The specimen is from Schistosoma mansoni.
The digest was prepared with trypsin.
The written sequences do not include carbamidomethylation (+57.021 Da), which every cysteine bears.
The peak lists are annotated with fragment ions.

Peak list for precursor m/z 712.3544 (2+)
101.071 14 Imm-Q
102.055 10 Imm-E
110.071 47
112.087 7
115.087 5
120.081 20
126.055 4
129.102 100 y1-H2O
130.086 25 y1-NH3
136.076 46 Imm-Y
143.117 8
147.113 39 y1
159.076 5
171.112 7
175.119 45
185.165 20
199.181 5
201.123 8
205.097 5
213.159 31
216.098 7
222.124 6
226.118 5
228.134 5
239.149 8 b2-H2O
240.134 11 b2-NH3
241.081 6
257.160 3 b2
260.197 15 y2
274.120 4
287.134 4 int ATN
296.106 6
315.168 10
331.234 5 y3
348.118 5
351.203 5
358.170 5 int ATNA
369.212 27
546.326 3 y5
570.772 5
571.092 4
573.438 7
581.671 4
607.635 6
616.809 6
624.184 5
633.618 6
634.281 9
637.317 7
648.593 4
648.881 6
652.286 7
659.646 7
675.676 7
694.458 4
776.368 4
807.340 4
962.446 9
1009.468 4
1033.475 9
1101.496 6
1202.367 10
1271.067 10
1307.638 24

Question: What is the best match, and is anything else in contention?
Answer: KQEEYEATNALK (confidence 99%)

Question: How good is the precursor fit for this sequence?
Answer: m/z calculated: 712.3568. Resulting error: -3.4 ppm.

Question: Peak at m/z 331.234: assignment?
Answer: Peak m/z 331.234 -> y3: the last 3 residues (ALK), charge 1+.